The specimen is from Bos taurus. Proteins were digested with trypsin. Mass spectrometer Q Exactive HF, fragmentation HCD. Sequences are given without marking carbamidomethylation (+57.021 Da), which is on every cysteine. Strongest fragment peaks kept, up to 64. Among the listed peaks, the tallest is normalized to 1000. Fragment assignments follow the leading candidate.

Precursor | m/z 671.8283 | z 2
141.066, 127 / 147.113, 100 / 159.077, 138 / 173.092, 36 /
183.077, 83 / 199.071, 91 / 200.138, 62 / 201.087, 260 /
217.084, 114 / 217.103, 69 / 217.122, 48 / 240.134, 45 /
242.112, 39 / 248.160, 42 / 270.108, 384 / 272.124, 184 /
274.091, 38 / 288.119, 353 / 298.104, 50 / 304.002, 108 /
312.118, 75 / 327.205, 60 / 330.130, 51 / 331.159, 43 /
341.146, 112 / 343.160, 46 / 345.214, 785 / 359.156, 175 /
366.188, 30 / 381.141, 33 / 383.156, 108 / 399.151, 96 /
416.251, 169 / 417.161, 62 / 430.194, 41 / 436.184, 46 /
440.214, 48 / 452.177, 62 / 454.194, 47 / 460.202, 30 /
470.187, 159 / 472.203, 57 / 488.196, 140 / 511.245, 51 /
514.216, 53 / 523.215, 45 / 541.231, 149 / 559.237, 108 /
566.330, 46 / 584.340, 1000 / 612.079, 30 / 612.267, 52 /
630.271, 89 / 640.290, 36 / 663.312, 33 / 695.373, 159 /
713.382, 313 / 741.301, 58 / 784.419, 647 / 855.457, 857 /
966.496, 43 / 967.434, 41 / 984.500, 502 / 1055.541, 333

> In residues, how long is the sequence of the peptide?
14 amino acid residues.

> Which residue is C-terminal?
K = lysine.

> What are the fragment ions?
- y1 +K, 147.113
- y2 +T, 248.160
- y3 +P, 345.214
- y4 +A, 416.251
- y6 +PA, 584.340
- y7 +E, 713.382
- y8 +A, 784.419
- y9 +A, 855.457
- y10 +E, 984.500
- y11 +A, 1055.541
- b2 +AS, 159.077
- b3 +E, 288.119
- b4 +A, 359.156
- b5 +E, 488.196
- b6 +A, 559.237
- b7 +A, 630.271
- y3-H2O, 327.205
- y6-H2O, 566.330
- y7-H2O, 695.373
- y10-H2O, 966.496
- b2-H2O, 141.066
- b3-H2O, 270.108
- b4-H2O, 341.146
- b5-H2O, 470.187
- b6-H2O, 541.231
- b7-H2O, 612.267
- b8-H2O, 741.301
- a4, 331.159
- a5, 460.202
- prec-NH3(2+), 663.312
- int(EA-CO), 173.092
- int(EA-H2O), 183.077
- int(SE-H2O), 199.071
- int(EA), 201.087
- int(SE), 217.084
- int(PAA), 240.134
- int(AEA), 272.124
- int(EAE-H2O), 312.118
- int(EAE), 330.130
- int(AEAA), 343.160
- int(SEAE), 417.161

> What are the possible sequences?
{"ASEAEAAEPAAPTK": "secure, 99%"}